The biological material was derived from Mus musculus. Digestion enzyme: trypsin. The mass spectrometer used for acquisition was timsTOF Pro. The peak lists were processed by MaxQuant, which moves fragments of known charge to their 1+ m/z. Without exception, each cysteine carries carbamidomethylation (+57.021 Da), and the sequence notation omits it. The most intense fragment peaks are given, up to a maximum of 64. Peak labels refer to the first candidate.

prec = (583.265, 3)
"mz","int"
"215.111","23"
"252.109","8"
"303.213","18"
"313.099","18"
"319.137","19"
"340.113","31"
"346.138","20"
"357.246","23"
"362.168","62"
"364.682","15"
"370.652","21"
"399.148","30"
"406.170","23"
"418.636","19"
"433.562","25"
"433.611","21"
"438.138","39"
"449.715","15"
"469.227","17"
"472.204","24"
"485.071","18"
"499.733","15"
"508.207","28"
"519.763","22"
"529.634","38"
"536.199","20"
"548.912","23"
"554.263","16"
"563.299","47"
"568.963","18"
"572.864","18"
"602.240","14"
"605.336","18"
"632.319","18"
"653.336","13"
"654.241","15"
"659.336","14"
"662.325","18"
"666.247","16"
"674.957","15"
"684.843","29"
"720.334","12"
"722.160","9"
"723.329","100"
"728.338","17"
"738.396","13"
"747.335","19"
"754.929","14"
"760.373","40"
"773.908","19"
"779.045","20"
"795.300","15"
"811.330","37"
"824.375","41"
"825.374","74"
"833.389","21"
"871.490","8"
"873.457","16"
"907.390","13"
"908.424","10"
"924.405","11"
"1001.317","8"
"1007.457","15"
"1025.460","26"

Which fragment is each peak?
m/z 252.109: b2
m/z 362.168: y6++
m/z 370.652: b6++
m/z 399.148: b3
m/z 406.170: b7++
m/z 469.227: y8++
m/z 472.204: b4-CH4SO
m/z 508.207: a4
m/z 536.199: b4
m/z 563.299: y5
m/z 666.247: b5-NH3
m/z 723.329: y6
m/z 747.335: b7-CH4SO
m/z 760.373: y7-CH4SO
m/z 811.330: b7
m/z 824.375: y7
m/z 873.457: y8-CH4SO
m/z 907.390: b8-NH3
m/z 924.405: b8
m/z 1007.457: b9-H2O
m/z 1025.460: b9

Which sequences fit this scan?
NHM(+15.99)HFGAITCAM(+15.99)GIR (99%)

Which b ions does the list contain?
b2, b3, b4, b6, b7, b8 and b9.